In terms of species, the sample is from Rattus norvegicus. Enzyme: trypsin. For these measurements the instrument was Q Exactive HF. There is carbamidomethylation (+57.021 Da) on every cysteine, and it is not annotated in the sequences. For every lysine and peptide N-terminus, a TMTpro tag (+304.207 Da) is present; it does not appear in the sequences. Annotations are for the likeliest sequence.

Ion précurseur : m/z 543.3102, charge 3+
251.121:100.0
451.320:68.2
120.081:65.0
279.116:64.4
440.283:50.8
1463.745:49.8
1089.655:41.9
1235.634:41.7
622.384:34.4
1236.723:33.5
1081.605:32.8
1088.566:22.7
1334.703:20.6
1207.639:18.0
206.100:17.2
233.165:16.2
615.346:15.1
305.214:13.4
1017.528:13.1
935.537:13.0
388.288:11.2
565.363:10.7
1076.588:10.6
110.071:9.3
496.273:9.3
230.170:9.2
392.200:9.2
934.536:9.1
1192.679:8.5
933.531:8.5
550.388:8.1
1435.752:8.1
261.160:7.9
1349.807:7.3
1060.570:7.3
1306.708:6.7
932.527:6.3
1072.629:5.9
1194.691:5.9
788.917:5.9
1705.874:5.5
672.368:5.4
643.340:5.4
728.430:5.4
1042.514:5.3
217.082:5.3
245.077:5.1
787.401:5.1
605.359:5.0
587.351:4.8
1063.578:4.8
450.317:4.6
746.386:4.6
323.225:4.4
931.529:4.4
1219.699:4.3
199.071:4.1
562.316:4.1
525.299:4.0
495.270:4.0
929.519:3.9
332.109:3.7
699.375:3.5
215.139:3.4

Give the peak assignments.
451.320 is y1 | 120.081 is immonium F | 622.384 is y3 | 305.214 is whole tag | 565.363 is y2 | 1192.679 is y7 | 932.527 is y5 | 605.359 is y3-NH3 | 1063.578 is b6

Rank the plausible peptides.
MFIFYGNK
Estimated confidence: 0.98

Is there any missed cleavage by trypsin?
It has none.

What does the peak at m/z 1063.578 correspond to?
m/z 1063.578 is labelled b6, which refers to the first 6 residues (MFIFYG), charge 1+.